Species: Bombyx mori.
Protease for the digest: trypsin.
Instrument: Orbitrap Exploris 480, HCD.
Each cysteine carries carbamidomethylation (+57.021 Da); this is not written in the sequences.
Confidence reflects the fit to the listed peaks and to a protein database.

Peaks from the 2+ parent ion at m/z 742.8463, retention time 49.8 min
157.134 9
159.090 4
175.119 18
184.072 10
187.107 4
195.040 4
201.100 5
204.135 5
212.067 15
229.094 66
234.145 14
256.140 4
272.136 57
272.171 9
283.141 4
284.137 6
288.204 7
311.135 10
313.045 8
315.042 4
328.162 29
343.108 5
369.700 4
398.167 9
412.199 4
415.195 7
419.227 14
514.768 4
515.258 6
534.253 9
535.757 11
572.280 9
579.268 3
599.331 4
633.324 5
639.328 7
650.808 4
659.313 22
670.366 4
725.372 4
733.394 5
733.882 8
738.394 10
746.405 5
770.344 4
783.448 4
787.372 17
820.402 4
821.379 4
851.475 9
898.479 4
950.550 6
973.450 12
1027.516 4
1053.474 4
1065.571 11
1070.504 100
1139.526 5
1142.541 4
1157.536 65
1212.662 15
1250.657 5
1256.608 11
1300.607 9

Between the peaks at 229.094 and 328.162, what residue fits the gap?
A gap of 99.068 fits valine (V), residue mass 99.068.

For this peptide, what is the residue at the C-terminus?
Arginine, symbol R.

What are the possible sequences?
NNVSPWQSGGPGER (confidence 99%)

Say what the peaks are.
y10 at 1070.504 | b2 at 229.094 | y11 at 1157.536 | b3 at 328.162 | y7 at 659.313 | y1 at 175.119 | y8 at 787.372 | b2-NH3 at 212.067 | y9 at 973.450 | y12 at 1256.608 | y10^2 at 535.757 | b3-NH3 at 311.135 | y6 at 572.280 | b4-NH3 at 398.167 | b4 at 415.195 | y5 at 515.258 | y11-H2O at 1139.526 | a2 at 201.100 | immonium W at 159.090 | y8-NH3 at 770.344 | int(PWQ) at 412.199 | y10-NH3 at 1053.474 | int(VS) at 187.107 | y11^2 at 579.268

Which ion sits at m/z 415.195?
m/z 415.195 is identified as b4, representing the first 4 residues (NNVS), charge 1+.